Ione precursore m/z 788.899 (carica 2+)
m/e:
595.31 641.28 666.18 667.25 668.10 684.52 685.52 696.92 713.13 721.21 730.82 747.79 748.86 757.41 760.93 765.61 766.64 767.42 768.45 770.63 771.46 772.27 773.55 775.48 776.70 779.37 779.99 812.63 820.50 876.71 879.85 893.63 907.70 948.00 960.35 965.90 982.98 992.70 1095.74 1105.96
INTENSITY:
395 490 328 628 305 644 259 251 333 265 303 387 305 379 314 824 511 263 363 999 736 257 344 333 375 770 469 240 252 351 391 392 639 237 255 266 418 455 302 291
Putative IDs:
- DPSTALVQGLDVM(ox)SK | probable
Chemical formula: C66H113N17O25S
Monoisotopic mass: 1575.7814 Da
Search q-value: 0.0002
Measured neutral mass: 1575.783 Da
Peak labels:
595.31 → y5
765.61 → y7
893.63 → y8
992.70 → y9
684.52 → b7
812.63 → b8
779.99 → prec-H2O 2+
685.52 → b7 isotope
766.64 → y7 isotope

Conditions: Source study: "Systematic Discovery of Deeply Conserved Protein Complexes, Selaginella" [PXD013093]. The biological material was derived from Selaginella moellendorffii. The sample: run type: fraction series; material: green tissue; extract: native protein extract, size exclusion chromatography; fraction: SEC fraction 06. Digest: trypsin. Analysis was carried out on Orbitrap Fusion Lumos. Low-resolution MS/MS; allow 0.5 m/z on fragment masses.